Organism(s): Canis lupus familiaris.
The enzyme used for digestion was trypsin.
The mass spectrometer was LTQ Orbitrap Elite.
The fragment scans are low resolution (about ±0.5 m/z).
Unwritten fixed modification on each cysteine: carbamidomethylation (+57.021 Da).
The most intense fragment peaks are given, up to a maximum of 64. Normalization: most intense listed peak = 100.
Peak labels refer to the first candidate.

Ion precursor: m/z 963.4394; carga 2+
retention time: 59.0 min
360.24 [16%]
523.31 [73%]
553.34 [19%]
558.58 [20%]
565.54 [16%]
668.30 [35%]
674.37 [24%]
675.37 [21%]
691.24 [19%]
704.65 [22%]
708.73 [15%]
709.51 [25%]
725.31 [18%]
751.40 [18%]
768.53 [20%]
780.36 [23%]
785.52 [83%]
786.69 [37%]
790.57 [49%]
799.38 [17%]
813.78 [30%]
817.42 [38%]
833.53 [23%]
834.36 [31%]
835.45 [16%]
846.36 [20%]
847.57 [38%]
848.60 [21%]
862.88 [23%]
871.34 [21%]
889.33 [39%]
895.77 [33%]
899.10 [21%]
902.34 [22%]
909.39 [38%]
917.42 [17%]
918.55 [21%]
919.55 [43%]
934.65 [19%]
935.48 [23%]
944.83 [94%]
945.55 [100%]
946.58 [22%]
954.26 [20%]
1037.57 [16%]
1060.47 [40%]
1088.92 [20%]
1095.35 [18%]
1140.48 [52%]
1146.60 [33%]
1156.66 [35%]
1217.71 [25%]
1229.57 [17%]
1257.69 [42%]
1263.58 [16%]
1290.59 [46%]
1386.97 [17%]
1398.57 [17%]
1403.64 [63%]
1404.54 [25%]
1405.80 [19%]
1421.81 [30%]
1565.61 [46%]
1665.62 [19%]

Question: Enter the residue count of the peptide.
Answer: Its length is 17 residues.

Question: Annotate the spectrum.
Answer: 523.31 = y4+, 709.51 = y6+, 780.36 = y7+, 871.34 = b8-H2O+ or y15++, 889.33 = b8+, 909.39 = y8+, 1037.57 = y9+, 1146.60 = b10+, 1217.71 = b11+, 1398.57 = y12+, 1403.64 = b13+, 1404.54 = b13+ isotope

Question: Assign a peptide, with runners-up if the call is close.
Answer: {"ALDLDSNCKEAADGYQR": "99%"}